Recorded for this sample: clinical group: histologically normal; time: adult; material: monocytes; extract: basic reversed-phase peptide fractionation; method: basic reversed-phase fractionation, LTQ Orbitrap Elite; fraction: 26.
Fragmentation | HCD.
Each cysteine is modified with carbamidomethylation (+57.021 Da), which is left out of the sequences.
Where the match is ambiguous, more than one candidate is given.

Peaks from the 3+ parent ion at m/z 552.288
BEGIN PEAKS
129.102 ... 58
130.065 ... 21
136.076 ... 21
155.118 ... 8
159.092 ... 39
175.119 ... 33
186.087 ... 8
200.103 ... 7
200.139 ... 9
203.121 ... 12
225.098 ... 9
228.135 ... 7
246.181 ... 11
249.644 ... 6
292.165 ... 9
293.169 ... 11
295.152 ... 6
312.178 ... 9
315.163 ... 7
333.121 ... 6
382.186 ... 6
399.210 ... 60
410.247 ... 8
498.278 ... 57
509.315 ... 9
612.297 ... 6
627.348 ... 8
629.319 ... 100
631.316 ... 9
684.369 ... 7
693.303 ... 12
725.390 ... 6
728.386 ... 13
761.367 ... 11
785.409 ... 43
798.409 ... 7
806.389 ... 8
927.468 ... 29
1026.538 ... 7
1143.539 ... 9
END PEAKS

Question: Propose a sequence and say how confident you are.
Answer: KLAQAN(deam)GWGVMVSHR
ID confidence: very likely

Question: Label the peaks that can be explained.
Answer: {"175.119": "y1+", "312.178": "y2+", "399.210": "y3+", "498.278": "y4+", "249.644": "y4++", "629.319": "y5+", "315.163": "y5++", "728.386": "y6+", "785.409": "y7+", "1143.539": "y10+", "627.348": "b6+", "684.369": "b7+", "927.468": "b9+", "1026.538": "b10+", "295.152": "y2-NH3+", "382.186": "y3-NH3+", "612.297": "y5-NH3+", "200.103": "internal-AQ", "225.098": "internal-SH", "159.092": "Imm-W"}

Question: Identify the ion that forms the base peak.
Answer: m/z 629.319 = y5+; the last 5 residues (MVSHR), charge 1+.

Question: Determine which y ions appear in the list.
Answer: y1, y2, y3, y4, y5, y6, y7 and y10.

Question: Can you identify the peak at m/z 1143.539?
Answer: The peak at m/z 1143.539 is assigned to y10+, which represents the last 10 residues (NGWGVMVSHR), charge 1+.

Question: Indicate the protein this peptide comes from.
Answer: Alpha-enolase (ENO1, P06733), residues 358 to 372.